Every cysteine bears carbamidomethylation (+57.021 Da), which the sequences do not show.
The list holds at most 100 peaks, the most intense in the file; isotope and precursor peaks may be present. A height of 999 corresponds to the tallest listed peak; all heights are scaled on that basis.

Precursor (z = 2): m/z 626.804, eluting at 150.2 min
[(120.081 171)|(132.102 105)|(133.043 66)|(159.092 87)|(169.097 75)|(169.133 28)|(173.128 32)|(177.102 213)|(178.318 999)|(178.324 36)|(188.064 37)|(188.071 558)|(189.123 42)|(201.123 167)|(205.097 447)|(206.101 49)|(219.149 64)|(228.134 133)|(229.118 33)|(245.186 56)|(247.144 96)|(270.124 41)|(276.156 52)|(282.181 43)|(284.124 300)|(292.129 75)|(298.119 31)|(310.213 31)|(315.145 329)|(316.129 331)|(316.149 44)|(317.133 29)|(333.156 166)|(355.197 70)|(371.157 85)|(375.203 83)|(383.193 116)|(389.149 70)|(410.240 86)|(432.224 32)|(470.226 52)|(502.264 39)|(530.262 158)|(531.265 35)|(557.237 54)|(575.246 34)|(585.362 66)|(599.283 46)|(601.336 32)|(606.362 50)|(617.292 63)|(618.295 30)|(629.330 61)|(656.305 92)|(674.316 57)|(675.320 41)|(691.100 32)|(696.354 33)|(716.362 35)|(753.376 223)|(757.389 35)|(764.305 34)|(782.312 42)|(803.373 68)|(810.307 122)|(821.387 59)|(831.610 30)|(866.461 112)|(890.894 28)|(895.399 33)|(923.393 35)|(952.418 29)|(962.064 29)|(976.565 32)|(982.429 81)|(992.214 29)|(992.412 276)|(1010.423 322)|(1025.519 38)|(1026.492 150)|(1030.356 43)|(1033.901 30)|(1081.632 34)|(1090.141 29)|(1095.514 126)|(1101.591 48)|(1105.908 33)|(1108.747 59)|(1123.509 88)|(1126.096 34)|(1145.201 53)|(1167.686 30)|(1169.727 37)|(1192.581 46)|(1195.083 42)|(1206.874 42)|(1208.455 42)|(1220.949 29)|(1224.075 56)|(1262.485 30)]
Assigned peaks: y2 +QW (333.156) | y3 +V (432.224) | b2 +GF (205.097) | b3 +S (292.129) | b6 +PAD (575.246) | b7 +V (674.316) | b8 +F (821.387) | y2-H2O (315.145) | y2-NH3 (316.129) | b6-H2O (557.237) | b7-H2O (656.305) | b8-H2O (803.373) | a2 (177.102) | internal PAD (284.124) | internal SPAD (371.157) | internal FVQ (375.203) | internal PADV (383.193) | internal PADVF (530.262) | internal PADVFV (629.330) | F immonium (120.081) | W immonium (159.092) | b2 iso1 (206.101) | y2-H2O iso1 (316.149) | y2-NH3 iso1 (317.133) | internal PADVF iso1 (531.265) | b7 iso1 (675.320)
Interpretation: GFSPADVFVQW, probability 0.99
Molecular formula: C61H81N13O16 | Monoisotopic mass: 1251.5924 Da | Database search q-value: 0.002 | Observed mass: 1251.593 Da | Order not shown by the fragments: G1-F2, P4-D6, Q10-W11

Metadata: Species sampled: Homo sapiens. Experimental condition: method: Orbitrap Fusion Lumos, chymotrypsin digest, EThcD. Protease: chymotrypsin. The fragments were produced by HCD.